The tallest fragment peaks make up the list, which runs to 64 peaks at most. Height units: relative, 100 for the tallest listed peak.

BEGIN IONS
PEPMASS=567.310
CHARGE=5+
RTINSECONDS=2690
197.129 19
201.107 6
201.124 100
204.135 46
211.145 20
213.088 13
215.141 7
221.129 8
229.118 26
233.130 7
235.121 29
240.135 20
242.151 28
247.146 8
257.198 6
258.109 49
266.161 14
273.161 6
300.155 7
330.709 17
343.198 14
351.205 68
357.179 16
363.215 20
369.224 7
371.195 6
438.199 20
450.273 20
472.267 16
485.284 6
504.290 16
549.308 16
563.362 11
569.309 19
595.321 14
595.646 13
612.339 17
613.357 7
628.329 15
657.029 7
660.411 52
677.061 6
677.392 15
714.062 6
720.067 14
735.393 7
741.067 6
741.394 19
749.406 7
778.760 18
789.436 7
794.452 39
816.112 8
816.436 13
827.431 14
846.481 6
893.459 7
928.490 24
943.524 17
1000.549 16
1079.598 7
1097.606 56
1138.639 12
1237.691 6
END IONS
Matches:
  AADLQLEM[+15.9949]TQKPHKKPGPGEPLVFGK (confident)
Modified residues: oxidation on M8
Chemical formula: C127H206N34O37S
Calculated mass: 2831.5004 Da
From protein: Branched-chain-amino-acid aminotransferase, mitochondrial (BCAT2, O15382)
Protein positions: 34-59
Observed mass: 2831.514 Da
Residues whose order the peaks leave open: A1-D3, E7-K11, P12-H13, G19-E20, G25-K26
Ion assignments: int DL-CO (201.12) | y3 (351.21) | y11 (1097.61) | y6 (660.41) | b3 (258.11) | y2 (204.14) | y15(2+) (794.45) | int PH (235.12) | int LQ (242.15) | int DL (229.12) | int PGPGE (438.20) | y4 (450.27) | int PL (211.15) | int KPH (363.22) | y21(3+) (778.76) | y6(2+) (330.71) | b6 (612.34) | y9 (943.52) | y9(2+) (472.27) | y11(2+) (549.31) | int DLQ (357.18) | y10 (1000.55) | y13(2+) (677.39) | a4 (343.20) | int HK (266.16) | y5 (563.36) | int VF (247.15) | y12(2+) (613.36) | y11-H2O (1079.60) | int ADL (300.16) | int KK (257.20) | y20(3+) (741.07) | b4 (371.20) | y8 (846.48)

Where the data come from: The biological source of the sample is Homo sapiens. The sample: material: cultured colon cancer cells; method: Q Exactive LC-MS/MS. Proteins were digested with trypsin. Fragmentation technique: HCD.